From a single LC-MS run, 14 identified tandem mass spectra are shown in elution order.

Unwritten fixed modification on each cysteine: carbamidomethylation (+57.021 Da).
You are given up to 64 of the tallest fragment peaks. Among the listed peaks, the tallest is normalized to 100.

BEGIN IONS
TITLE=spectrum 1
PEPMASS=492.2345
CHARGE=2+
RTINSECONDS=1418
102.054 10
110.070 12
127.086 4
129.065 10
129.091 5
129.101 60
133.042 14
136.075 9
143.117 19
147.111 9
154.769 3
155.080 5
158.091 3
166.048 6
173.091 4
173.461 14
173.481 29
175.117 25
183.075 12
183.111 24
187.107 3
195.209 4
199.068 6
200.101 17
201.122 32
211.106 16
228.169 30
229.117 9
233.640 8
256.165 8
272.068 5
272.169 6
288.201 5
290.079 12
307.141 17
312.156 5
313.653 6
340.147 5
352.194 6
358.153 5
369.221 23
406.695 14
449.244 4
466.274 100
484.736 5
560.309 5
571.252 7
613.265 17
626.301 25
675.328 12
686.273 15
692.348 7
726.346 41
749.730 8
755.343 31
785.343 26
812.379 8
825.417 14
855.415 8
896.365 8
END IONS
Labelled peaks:
a(1): 102.054
immonium C(cam): 133.042
y(1)-17: 158.091
y(1): 175.117
a(2): 201.122
b(2)-18: 211.106
b(2): 229.117
y(4)^2: 233.640
y(2): 272.169
y(5)^2: 313.653
b(3)-18: 340.147
y(3)-17: 352.194
b(3): 358.153
y(3): 369.221
y(4)-17: 449.244
y(4): 466.274
y(5): 626.301
y(6): 755.343
Sequences that fit:
1. EVECPPPR (99%)
Error: +0.2 ppm
Matched intensity: 38%
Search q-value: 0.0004
Taxon: Labeo rohita
Residues the ladder does not order: E1-V2

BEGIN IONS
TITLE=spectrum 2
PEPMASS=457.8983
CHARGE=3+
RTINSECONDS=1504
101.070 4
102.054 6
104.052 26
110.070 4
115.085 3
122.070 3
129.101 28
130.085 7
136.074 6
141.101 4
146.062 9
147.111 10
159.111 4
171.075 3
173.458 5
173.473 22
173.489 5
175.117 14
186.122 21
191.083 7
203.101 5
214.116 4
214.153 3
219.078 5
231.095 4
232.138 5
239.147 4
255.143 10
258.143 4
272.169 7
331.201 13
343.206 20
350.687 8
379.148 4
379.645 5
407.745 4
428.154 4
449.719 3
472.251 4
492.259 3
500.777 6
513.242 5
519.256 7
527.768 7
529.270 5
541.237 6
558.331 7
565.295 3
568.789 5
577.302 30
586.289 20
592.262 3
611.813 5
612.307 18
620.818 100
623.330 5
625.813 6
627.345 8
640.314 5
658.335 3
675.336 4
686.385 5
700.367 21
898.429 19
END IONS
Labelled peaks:
immonium Q: 101.070
immonium E: 102.054
immonium M: 104.052
y(1): 175.117
a(2): 191.083
b(2): 219.078
y(2)-17: 255.143
y(2): 272.169
y(3): 343.206
y(9)^2: 449.719
y(4): 472.251
y(10)-17^2: 519.256
y(10)^2: 527.768
y(5): 529.270
y(11)-17^2: 568.789
y(11)^2: 577.302
y(6): 586.289
y(12)-18^2: 611.813
y(12)-17^2: 612.307
y(12)^2: 620.818
b(6)-18: 640.314
b(6): 658.335
y(9): 898.429
Sequences that fit:
1. MSVRPSQGGEAPR (99%)
Error: +0.4 ppm
Matched intensity: 54%
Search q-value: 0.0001
Residues the ladder does not order: P5-S6

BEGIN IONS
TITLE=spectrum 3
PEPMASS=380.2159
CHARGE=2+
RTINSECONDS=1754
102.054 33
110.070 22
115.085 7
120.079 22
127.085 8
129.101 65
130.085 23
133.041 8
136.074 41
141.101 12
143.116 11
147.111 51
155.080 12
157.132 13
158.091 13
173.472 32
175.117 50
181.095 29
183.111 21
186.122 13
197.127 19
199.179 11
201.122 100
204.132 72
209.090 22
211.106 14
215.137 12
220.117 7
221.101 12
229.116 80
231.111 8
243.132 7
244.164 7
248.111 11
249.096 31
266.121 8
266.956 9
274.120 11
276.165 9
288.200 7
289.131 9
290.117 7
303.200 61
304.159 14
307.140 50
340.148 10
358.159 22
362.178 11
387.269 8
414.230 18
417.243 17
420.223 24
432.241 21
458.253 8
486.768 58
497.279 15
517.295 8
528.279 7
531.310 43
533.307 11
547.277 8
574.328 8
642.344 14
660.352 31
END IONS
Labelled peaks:
immonium E: 102.054
y(1)-18: 129.101
y(1)-17: 130.085
y(1): 147.111
y(2)-18: 186.122
a(2): 201.122
y(2): 204.132
b(2)-18: 211.106
b(2): 229.116
y(3): 303.200
int EVE-18: 340.148
int EVE: 358.159
y(4)-18: 414.230
y(4): 432.241
y(5): 531.310
y(6)-18: 642.344
y(6): 660.352
Sequences that fit:
1. VEVEVGK (99%)
Error: -0.2 ppm
Matched intensity: 47%
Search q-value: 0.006
Residues the ladder does not order: none

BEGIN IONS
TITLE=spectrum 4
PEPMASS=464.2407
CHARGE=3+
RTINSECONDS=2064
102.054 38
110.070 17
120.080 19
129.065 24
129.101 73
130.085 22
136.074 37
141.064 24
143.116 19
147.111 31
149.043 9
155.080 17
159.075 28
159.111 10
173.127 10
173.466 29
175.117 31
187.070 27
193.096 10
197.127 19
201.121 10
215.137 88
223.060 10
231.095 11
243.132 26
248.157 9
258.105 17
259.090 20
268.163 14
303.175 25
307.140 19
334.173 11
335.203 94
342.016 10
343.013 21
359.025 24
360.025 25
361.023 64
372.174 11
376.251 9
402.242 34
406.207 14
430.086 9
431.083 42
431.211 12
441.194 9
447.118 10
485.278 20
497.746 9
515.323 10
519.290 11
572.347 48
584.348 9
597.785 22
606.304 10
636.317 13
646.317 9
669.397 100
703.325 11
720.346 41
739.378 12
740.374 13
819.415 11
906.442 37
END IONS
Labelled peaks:
immonium E: 102.054
y(1)-18: 129.101
y(1)-17: 130.085
y(1): 147.111
a(2): 215.137
b(2): 243.132
y(2): 248.157
b(3): 372.174
y(3): 376.251
y(5): 606.304
y(6)-17: 703.325
y(6): 720.346
y(7): 819.415
y(8): 906.442
Sequences that fit:
1. LEELSVNDDKTK (99%)
Error: +1.1 ppm
Matched intensity: 27%
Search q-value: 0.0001
Taxon: Labeo rohita
Residues the ladder does not order: L1-E2
Likely also present: AGEPGLVGAR [z=2] - b(2) 129.065, y(1) 175.117, b(3) 258.105, y(3) 303.175, y(4) 402.242, y(5) 515.323, y(6) 572.347, y(7) 669.397

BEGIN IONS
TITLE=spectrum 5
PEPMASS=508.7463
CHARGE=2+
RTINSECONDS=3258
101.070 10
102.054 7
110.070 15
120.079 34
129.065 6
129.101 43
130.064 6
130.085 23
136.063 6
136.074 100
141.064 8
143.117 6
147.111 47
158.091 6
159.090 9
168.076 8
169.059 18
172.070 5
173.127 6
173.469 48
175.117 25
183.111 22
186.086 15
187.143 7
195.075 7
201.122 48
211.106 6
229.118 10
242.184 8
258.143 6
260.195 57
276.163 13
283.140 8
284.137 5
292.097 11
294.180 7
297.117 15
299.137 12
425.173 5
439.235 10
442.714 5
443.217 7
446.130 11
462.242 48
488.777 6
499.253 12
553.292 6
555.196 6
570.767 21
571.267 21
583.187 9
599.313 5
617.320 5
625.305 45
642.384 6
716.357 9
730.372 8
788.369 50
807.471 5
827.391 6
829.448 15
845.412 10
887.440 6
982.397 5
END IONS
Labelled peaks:
a(1): 102.054
immonium Y: 136.074
y(1)-17: 158.091
immonium W: 159.090
y(1): 175.117
a(2): 201.122
b(2)-18: 211.106
b(2): 229.118
y(2): 276.163
y(3): 462.242
y(4): 625.305
y(5): 788.369
y(6): 887.440
Sequences that fit:
1. EVYYWTR (99%)
Error: +1.7 ppm
Matched intensity: 36%
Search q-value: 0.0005
Taxon: Labeo rohita
Residues the ladder does not order: none

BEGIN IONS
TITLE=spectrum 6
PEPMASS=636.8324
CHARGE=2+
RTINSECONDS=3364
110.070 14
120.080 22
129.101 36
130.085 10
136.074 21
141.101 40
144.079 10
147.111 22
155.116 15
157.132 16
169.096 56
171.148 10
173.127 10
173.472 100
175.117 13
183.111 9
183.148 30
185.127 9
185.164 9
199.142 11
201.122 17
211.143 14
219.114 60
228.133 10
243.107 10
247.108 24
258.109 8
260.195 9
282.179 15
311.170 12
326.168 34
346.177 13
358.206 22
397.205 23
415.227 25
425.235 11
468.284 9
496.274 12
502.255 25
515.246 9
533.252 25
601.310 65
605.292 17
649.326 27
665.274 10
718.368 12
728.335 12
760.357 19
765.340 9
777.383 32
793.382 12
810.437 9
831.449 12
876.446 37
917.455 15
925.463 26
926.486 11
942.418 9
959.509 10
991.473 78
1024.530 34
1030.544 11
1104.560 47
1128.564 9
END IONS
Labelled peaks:
immonium F: 120.080
y(1)-18: 129.101
y(1)-17: 130.085
a(2): 141.101
y(1): 147.111
b(2): 169.096
int PL-28: 183.148
int PL: 211.143
int VQ: 228.133
b(3): 282.179
int PLD: 326.168
y(3): 358.206
b(4): 397.205
y(4): 415.227
int PLDV: 425.235
b(5): 496.274
y(5): 502.255
y(11)^2: 601.310
y(6): 649.326
y(7)-17: 760.357
y(7): 777.383
y(8): 876.446
y(9): 991.473
y(10): 1104.560
Sequences that fit:
1. APLDVQFSGPNK (99%)
Error: -0.6 ppm
Matched intensity: 52%
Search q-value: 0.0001
Taxon: Labeo rohita
Residues the ladder does not order: P10-N11

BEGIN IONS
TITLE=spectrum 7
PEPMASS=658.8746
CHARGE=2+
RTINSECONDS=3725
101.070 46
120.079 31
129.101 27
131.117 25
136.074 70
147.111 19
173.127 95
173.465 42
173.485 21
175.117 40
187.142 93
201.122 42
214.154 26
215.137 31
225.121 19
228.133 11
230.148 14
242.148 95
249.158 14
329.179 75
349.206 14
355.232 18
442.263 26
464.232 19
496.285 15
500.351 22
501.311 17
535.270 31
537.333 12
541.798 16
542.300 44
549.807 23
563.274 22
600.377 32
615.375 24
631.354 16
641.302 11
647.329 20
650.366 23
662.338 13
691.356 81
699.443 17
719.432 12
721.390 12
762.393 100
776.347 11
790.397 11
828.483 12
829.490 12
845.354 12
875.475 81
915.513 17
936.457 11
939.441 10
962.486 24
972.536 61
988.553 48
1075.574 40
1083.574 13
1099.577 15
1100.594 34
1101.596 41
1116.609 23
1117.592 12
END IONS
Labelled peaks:
immonium Q: 101.070
y(1)-18: 129.101
y(1): 147.111
a(2): 173.127
b(2): 201.122
int AGV: 228.133
y(2)-18: 230.148
int LAG: 242.148
b(3): 329.179
y(3): 349.206
int QLL: 355.232
b(4): 442.263
y(4): 464.232
y(5): 535.270
b(5)-18: 537.333
y(11)-18^2: 549.807
y(7): 691.356
y(8): 762.393
y(9): 875.475
y(10): 988.553
y(11): 1116.609
Sequences that fit:
1. TVQLLAGVADTTK (99%)
Error: -0.1 ppm
Matched intensity: 46%
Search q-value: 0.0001
Residues the ladder does not order: T1-V2, G7-V8
Likely also present: TLQGSEVVNVLR [z=2] - y(1) 175.117, b(2) 215.137, y(4) 501.311, y(5) 600.377, y(6) 699.443, y(7) 828.483, y(8) 915.513, y(9) 972.536, y(10) 1100.594

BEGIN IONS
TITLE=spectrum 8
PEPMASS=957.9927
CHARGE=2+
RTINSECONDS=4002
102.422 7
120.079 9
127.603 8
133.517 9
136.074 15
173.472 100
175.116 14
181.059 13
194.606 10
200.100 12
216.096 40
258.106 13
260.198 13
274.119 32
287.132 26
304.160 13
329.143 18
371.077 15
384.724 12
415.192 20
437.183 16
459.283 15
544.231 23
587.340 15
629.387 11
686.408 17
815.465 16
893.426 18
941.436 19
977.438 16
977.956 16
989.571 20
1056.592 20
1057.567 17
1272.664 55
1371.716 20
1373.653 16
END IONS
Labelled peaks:
int AGA: 200.100
b(2): 216.096
y(2): 260.198
b(3): 287.132
int AQE: 329.143
b(4): 415.192
y(5): 459.283
b(5): 544.231
y(6): 587.340
y(7): 686.408
y(8): 815.465
y(10): 1056.592
y(12): 1272.664
y(13): 1371.716
Sequences that fit:
1. SQAQEVSEQLEVQAGALK (99%)
Error: +0.7 ppm
Matched intensity: 42%
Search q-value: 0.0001
Residues the ladder does not order: S1-Q2, S7-E8, Q9-L10, A14-A16, L17-K18

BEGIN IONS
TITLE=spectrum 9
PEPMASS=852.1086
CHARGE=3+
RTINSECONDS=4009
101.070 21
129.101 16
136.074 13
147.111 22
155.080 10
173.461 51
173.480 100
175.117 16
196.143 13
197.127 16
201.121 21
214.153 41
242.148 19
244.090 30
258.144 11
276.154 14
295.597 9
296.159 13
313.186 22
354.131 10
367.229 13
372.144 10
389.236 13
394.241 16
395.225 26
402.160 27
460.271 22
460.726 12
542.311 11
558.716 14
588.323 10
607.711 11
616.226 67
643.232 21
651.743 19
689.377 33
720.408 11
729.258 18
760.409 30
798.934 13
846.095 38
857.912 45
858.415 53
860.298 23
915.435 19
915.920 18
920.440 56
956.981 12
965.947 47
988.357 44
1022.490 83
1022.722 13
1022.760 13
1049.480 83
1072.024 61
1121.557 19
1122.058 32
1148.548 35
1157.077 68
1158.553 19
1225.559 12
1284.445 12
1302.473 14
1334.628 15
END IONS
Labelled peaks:
a(1): 101.070
y(1): 175.117
a(2): 214.153
b(2): 242.148
b(3)-17: 296.159
b(3): 313.186
b(4)-18: 394.241
b(4)-17: 395.225
int GESQ: 402.160
y(10)^2: 542.311
p-18^3: 846.095
y(16)^2: 857.912
y(16)^2 M+1: 858.415
y(18)^2: 965.947
y(19)^2: 1022.490
y(20)^2: 1072.024
y(21)^2: 1121.557
y(21)^2 M+1: 1122.058
y(22)^2: 1157.077
Sequences that fit:
1. QIAVVITDGESQDDVTAPAAELRR (90%)
Error: +0.2 ppm
Matched intensity: 39%
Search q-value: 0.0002
Taxon: Labeo rohita
Residues the ladder does not order: Q1-I2, T7-D8, G9-D14, V15-R23

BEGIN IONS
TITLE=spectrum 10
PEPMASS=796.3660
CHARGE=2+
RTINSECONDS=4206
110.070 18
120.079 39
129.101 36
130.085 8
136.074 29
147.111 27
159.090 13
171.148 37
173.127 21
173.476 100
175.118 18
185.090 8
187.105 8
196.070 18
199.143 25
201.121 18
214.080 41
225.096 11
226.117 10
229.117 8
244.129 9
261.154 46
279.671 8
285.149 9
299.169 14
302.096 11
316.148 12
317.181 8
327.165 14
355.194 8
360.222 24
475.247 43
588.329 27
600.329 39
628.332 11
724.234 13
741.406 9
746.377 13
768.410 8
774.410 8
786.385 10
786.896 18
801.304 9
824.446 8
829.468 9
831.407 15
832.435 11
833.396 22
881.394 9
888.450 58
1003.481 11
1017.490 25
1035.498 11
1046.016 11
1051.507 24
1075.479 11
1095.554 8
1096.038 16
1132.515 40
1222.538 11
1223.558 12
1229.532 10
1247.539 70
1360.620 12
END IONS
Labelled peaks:
y(1)-18: 129.101
y(1)-17: 130.085
y(1): 147.111
immonium W: 159.090
b(3)-18: 214.080
y(2)-17: 244.129
y(2): 261.154
int DEG: 302.096
int SLD: 316.148
b(4)-18: 327.165
y(3): 360.222
y(4): 475.247
y(5): 588.329
y(6): 774.410
y(8): 888.450
y(9): 1017.490
y(10): 1132.515
y(11)-18: 1229.532
y(11): 1247.539
y(12): 1360.620
Sequences that fit:
1. GSSLDDEGGWLDVNK (99%)
Error: +0.8 ppm
Matched intensity: 42%
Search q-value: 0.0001
Residues the ladder does not order: G1-S3

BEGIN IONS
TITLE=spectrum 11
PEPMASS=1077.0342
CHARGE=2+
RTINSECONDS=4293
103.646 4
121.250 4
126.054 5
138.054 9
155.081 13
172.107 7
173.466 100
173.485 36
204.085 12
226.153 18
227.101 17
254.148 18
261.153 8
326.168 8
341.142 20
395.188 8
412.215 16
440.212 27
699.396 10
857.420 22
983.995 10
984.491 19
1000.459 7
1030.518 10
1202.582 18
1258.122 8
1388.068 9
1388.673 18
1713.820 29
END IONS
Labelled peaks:
int PGV: 254.148
y(2): 261.153
int VPE: 326.168
b(4): 341.142
a(5): 412.215
b(5): 440.212
y(6): 699.396
y(16)^2: 857.420
y(19)^2: 983.995
y(19)^2 M+1: 984.491
y(11): 1202.582
y(13): 1388.673
y(16): 1713.820
Sequences that fit:
1. ADPGVPEVSVTADDTPEVLNK (90%)
Error: +0.1 ppm
Matched intensity: 45%
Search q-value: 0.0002
Residues the ladder does not order: A1-D2, P3-G4, P6-V8, S9-V10, T11-T15, P16-L19, N20-K21

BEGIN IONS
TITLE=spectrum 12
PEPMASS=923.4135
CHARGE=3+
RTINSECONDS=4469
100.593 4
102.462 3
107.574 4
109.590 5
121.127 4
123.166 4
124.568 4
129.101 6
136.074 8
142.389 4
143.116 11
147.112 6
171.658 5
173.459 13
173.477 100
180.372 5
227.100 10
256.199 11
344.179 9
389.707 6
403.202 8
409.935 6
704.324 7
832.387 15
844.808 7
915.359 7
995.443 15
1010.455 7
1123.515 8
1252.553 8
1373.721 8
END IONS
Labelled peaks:
immonium Y: 136.074
b(2)-18: 227.100
b(3): 344.179
y(3): 403.202
y(6): 704.324
y(7): 832.387
y(8): 995.443
y(9): 1123.515
Sequences that fit:
1. (ac)-TTVAAEYDHMDIQQQYQDSVNNR (90%)
Error: +1.5 ppm
Matched intensity: 25%
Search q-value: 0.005
Taxon: Labeo rohita
Residues the ladder does not order: T1-V3, A4-Q14, D18-V20, N21-R23

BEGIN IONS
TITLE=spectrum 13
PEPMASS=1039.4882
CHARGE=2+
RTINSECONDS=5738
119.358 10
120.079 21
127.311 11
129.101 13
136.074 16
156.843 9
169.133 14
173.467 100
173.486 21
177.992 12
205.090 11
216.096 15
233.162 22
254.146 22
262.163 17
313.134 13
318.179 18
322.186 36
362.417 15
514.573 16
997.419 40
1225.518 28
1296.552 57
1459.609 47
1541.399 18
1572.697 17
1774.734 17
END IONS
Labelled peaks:
immonium F: 120.079
immonium Y: 136.074
int TGG: 216.096
a(2): 233.162
b(3): 318.179
y(2): 322.186
y(9): 997.419
y(11): 1225.518
y(12): 1296.552
y(13): 1459.609
y(14): 1572.697
Sequences that fit:
1. LFGTSLYADIESETGGDFR (90%)
Error: -1.0 ppm
Matched intensity: 50%
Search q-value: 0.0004
Taxon: Labeo rohita
Residues the ladder does not order: L1-G3, T4-S5, D9-I10, E11-D17, F18-R19

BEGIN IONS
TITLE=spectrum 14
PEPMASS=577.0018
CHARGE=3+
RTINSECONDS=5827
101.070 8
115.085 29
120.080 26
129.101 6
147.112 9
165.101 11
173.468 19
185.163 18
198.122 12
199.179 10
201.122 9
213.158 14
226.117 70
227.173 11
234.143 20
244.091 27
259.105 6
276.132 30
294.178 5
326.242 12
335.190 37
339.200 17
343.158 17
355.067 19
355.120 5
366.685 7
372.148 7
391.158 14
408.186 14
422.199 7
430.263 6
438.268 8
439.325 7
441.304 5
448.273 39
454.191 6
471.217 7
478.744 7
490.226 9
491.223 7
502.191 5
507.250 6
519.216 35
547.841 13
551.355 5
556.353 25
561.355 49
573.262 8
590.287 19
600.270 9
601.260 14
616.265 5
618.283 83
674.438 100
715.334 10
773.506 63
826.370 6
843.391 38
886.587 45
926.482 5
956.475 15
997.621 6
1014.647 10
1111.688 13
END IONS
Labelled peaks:
immonium Q: 101.070
immonium F: 120.080
y(1)-18: 129.101
y(1): 147.112
int LV-28: 185.163
int PQ-28: 198.122
int LL-28: 199.179
int LV: 213.158
int PQ: 226.117
int LL: 227.173
y(2): 234.143
int QD: 244.091
b(2)-17: 259.105
b(2): 276.132
int LVL: 326.242
y(3): 335.190
int PQL: 339.200
int DQV: 343.158
int QDQ: 372.148
b(3): 391.158
y(4)-18: 430.263
int VPQL: 438.268
int LVLL: 439.325
int LLLT: 441.304
y(4): 448.273
int QDQV: 471.217
a(4): 491.223
b(4)-17: 502.191
b(4): 519.216
y(10)-17^2: 547.841
y(10)^2: 556.353
y(5): 561.355
a(5): 590.287
b(5)-18: 600.270
b(5)-17: 601.260
b(5): 618.283
y(6): 674.438
b(6): 715.334
y(7): 773.506
b(7)-17: 826.370
b(7): 843.391
y(8): 886.587
b(8): 956.475
y(9)-17: 997.621
y(9): 1014.647
y(10): 1111.688
Sequences that fit:
1. FQDQVPQLVLLLTSK (99%)
Error: +0.8 ppm
Matched intensity: 85%
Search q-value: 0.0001
Taxon: Labeo rohita
Residues the ladder does not order: F1-Q2

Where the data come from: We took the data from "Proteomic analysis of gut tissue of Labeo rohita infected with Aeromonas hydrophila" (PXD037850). Species sampled: Labeo rohita. Experimental condition: material: intestine tissue; treatment: vehicle (PBS injection); time: 48 hours post infection. Digestion enzyme: trypsin. Peptides were fragmented with HCD and the spectra were recorded on Orbitrap Fusion.